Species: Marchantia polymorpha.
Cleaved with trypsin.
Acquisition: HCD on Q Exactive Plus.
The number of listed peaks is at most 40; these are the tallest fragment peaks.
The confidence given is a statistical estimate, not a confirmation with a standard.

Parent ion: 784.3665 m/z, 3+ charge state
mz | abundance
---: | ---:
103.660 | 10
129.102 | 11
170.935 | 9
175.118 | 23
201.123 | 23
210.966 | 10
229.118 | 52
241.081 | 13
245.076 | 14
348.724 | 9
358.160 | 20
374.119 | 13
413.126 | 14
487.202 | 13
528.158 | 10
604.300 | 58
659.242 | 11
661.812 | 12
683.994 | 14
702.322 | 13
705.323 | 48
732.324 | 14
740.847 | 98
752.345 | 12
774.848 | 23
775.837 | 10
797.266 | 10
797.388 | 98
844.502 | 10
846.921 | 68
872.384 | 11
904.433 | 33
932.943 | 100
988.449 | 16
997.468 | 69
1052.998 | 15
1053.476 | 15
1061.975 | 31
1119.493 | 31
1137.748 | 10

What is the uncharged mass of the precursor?
2350.078 Da; that is (m/z − 1.00728) times 3.

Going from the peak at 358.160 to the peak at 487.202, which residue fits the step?
The gap equals 129.042 and corresponds to glutamate (E), which has a residue mass of 129.043.

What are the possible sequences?
LDEEGDVLASDHADRPQAQER, confident

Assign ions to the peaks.
175.118 → y1
201.123 → a2
229.118 → b2
245.076 → int. DE
358.160 → b3
374.119 → int. DEE
487.202 → b4
604.300 → y10(2+)
659.242 → b6
661.812 → y11(2+)
705.323 → y12(2+)
732.324 → y13-17(2+)
740.847 → y13(2+)
797.388 → y14(2+)
846.921 → y15(2+)
904.433 → y16(2+)
932.943 → y17(2+)
988.449 → y18-18(2+)
997.468 → y18(2+)
1053.476 → y19-17(2+)
1061.975 → y19(2+)
1119.493 → y20(2+)

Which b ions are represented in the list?
b2, b3, b4 and b6.

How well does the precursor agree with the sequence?
The theoretical m/z is 784.3668, which gives an error of -0.4 ppm.

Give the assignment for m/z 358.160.
The ion b3 accounts for m/z 358.160: the first 3 residues (LDE), charge 1+.

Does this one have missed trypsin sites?
There are none.